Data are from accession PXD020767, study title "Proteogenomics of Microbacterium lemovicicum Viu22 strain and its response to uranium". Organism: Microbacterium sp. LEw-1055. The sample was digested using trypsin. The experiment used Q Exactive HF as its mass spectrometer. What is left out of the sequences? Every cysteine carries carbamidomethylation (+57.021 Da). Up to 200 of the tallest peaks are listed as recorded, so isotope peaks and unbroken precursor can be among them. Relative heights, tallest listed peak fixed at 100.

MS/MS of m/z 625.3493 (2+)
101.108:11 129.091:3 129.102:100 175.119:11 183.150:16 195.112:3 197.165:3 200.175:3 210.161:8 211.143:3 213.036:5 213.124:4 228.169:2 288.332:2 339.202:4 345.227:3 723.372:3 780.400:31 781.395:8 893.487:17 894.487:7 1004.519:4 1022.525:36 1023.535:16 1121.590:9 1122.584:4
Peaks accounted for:
m/z 101.108: a1
m/z 175.119: y1
m/z 200.175: a2
m/z 210.161: b2-H2O
m/z 211.143: b2-NH3
m/z 228.169: b2
m/z 339.202: b3-H2O
m/z 345.227: y3
m/z 723.372: y6
m/z 780.400: y7
m/z 893.487: y8
m/z 894.487: y8 13C
m/z 1004.519: y9-H2O
m/z 1022.525: y9
m/z 1023.535: y9 13C
m/z 1121.590: y10
m/z 1122.584: y10 13C
Possible identities:
1) KVEIGSYQGIR, near certain, 99%
Modified residues: none; Calculated mass: 1248.6826 Da; Precursor error: +1.1 ppm; Intensity explained: 54%; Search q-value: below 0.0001; Measured neutral mass: 1248.684 Da; Residues the ladder does not order: S6-Q8, G9-I10